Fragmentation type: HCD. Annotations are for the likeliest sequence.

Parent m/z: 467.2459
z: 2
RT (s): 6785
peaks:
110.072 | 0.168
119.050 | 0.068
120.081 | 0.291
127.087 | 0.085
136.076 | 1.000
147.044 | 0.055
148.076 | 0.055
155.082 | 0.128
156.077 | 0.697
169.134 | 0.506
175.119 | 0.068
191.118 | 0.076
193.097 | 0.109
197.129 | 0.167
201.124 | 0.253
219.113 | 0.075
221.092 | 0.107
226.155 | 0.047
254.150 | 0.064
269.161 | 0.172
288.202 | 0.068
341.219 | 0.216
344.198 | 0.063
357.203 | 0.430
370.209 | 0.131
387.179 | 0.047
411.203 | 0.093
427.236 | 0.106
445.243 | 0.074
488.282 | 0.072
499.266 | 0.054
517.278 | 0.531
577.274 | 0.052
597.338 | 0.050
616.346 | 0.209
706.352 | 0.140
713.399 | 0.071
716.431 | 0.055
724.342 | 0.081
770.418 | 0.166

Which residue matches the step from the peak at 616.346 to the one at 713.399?
The gap equals 97.053 and corresponds to proline (P), which has a residue mass of 97.053.

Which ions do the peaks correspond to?
y1 +H 156.077, y2 +I 269.161, y3 +T 370.209, y4 +F 517.278, y5 +V 616.346, y6 +P 713.399, y6^2 357.203, y7 +G 770.418, b2 +YG 221.092, y4-H2O 499.266, a2 193.097, internal GP-CO 127.087, internal GP 155.082, internal PV-CO 169.134, internal PV 197.129, internal GPV 254.150, internal PVF 344.198, internal PVFT 445.243, immonium H 110.072, immonium F 120.081, immonium Y 136.076

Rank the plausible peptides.
YGPVFTIH
Confidence: 0.99

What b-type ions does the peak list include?
b2.

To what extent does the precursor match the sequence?
The error is +1.8 ppm, given a calculated m/z of 467.2451.

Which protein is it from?
Cytochrome P450 2A13 (CYP2A13, Q16696), residues 65 to 72 (shared; other genes: 2).